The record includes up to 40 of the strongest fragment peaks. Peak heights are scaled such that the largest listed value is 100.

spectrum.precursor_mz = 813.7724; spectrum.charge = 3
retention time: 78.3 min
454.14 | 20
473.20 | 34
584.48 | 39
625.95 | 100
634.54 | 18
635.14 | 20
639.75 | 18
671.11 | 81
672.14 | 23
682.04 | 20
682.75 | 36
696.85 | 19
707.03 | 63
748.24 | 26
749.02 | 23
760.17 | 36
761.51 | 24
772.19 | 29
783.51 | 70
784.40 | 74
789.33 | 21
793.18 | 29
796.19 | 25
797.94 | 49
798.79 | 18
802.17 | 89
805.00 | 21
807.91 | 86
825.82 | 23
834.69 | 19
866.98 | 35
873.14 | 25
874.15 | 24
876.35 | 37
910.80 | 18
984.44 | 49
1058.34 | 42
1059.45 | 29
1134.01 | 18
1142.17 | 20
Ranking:
- [TMT6plex]-NSLHLLMETLNATTPHYVR, strong
Modifications: a TMT 6/10/11-plex tag on the N-terminus
Molecular formula: C105[13C]4H176N29[15N]O31S
Calculated monoisotopic mass: 2438.2943 Da
Cleavages seen: 8 of 18
Protein's organism: Mus musculus
Residues whose order the peaks leave open: N1-L6, M7-E8, P15-R19
Matched peaks: 671.11: y5 | 772.19: y6 | 873.14: y7 | 1058.34: y9 | 454.14: b6++ | 584.48: b8++ | 635.14: b9++ | 748.24: b11++ | 784.40: b12++ | 834.69: b13++ | 807.91: precursor-H2O+++ | 672.14: y5 isotope | 1059.45: y9 isotope

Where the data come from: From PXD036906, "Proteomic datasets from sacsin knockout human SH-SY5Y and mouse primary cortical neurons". The sample derives from Mus musculus. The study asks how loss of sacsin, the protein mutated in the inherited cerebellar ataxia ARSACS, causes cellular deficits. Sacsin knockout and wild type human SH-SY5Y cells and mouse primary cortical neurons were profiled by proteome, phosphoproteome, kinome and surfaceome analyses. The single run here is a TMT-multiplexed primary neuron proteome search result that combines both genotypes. The protein sample was treated with trypsin for digestion. Fragmentation was done with CID. Fragment m/z values are accurate only to about 0.5.